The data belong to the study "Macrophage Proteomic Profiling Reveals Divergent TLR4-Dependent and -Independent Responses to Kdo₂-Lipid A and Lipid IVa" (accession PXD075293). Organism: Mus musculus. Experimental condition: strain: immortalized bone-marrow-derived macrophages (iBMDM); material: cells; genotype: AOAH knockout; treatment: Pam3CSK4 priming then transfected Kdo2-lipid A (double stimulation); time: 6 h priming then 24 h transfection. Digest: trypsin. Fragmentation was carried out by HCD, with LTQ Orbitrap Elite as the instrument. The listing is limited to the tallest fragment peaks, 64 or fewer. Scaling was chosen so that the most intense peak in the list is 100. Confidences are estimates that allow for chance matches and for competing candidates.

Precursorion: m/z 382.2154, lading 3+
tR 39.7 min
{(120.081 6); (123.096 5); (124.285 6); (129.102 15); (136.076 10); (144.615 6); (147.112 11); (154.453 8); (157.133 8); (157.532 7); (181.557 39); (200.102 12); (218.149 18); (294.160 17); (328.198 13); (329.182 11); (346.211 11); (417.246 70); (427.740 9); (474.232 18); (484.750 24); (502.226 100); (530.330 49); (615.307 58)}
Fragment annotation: 147.112 y1 +K, 218.149 y2 +A, 346.211 y3 +Q, 417.246 y4 +A, 200.102 b2 +QA, 329.182 b6 2+, 129.102 y1-H2O, 328.198 y3-H2O
Best match: QATDLKAAQAK (almost certain)
Modifications: none | Explained intensity: 30% | Bond coverage: 6 of 10 | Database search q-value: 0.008 | Source protein: G patch domain-containing protein 1 (Gpatch1, Q9DBM1) | Protein positions: 452-462 | Protein's organism: Mus musculus